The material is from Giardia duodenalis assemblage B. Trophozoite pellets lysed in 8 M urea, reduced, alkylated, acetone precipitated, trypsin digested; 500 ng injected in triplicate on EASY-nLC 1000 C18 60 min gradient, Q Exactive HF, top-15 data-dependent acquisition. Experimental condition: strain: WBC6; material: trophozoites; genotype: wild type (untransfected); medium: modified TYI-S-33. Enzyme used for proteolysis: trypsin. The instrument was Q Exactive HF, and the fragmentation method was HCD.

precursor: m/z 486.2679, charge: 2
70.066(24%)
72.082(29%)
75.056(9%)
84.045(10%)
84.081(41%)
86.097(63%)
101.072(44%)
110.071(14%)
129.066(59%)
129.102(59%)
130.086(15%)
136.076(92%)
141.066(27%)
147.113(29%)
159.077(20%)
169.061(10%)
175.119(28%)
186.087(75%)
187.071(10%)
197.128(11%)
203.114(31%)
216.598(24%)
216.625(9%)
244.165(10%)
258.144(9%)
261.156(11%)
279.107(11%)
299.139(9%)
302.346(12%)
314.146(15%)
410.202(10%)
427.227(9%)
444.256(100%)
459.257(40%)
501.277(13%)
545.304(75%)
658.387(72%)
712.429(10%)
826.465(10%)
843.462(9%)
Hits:
- GAGQLTPATR: 99%
Modifications: none | Theoretical neutral mass: 970.5196 Da | Bonds covered: 6 of 9 | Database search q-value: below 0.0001 | Source protein: Protein Translation Elongation factor 2 (EF-2) (QR46_1356, A0A132NX19) | Residues: 757-766 | Organism: Giardia duodenalis | Observed mass: 970.521 Da
Fragment ions: y1 = 175.119, y4 = 444.256, y5 = 545.304, y6 = 658.387, y8 = 843.462, b2 = 129.066, b3 = 186.087, b4 = 314.146, b5 = 427.227, b5-NH3 = 410.202, a2 = 101.072, imm P = 70.066, imm Q-NH3 = 84.045, imm L/I = 86.097